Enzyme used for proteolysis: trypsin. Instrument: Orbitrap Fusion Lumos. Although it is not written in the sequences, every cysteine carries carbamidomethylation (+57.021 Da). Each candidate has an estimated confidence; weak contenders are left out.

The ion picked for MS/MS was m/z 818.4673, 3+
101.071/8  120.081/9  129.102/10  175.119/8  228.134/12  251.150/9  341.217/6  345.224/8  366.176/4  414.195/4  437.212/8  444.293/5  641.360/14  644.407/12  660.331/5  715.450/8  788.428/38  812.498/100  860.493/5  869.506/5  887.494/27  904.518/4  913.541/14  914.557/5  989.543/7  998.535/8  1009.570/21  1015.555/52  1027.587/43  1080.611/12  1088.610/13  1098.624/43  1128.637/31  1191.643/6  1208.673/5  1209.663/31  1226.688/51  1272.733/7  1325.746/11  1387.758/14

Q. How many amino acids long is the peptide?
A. It contains 23 residues.

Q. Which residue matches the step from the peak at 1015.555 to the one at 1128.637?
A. Between the peaks lies a gap of 113.082, matching leucine or isoleucine (L/I), for which the residue mass is 113.084.

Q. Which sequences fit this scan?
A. KVDQGLFVQLVQANTPASLVGLR, 0.99

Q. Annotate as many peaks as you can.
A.
- y1, 175.119
- y3, 345.224
- y4, 444.293
- y6, 644.407
- y7, 715.450
- y8, 812.498
- y9, 913.541
- y10, 1027.587
- y11, 1098.624
- y12, 1226.688
- y13, 1325.746
- b6, 641.360
- b7, 788.428
- b8, 887.494
- b9, 1015.555
- b10, 1128.637
- y10-18, 1009.570
- y11-18, 1080.611
- y12-18, 1208.673
- y12-17, 1209.663
- b9-17, 998.535
- int VQ, 228.134
- int VQL, 341.217
- int DQGL, 414.195
- imm Q, 101.071
- imm F, 120.081